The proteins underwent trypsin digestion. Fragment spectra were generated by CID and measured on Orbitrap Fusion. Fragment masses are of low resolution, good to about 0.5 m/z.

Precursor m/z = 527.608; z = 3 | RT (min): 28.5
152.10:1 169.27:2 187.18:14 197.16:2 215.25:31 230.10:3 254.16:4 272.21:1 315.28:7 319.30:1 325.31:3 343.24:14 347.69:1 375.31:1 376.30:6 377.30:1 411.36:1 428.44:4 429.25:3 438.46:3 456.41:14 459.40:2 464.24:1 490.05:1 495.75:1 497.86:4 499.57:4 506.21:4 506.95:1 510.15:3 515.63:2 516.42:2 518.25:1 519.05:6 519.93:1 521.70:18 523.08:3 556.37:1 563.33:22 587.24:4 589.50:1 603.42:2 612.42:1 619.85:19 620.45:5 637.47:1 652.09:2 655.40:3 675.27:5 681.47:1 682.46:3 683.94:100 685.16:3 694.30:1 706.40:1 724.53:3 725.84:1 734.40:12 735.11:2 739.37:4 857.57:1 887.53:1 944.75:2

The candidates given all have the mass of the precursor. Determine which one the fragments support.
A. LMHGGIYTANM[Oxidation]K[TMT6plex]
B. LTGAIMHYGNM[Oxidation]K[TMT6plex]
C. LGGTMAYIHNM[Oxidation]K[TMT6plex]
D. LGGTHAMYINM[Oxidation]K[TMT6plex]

Best fit: B
Matched b and y ions: 8 for A, 23 for B, 9 for C and 8 for D.

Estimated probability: 99%
Peak identities:
187.18,a2
215.25,b2
254.16,b3-H2O
315.28,a4
325.31,b4-H2O
343.24,b4
376.30,y1
377.30,y1 M+1
456.41,b5
497.86,y6^2+
521.70,prec-H2O^3+
563.33,y7^2+
587.24,b6
603.42,b11^2+
619.85,y8^2+
655.40,y9^2+
683.94,y10^2+
724.53,b7
734.40,y11^2+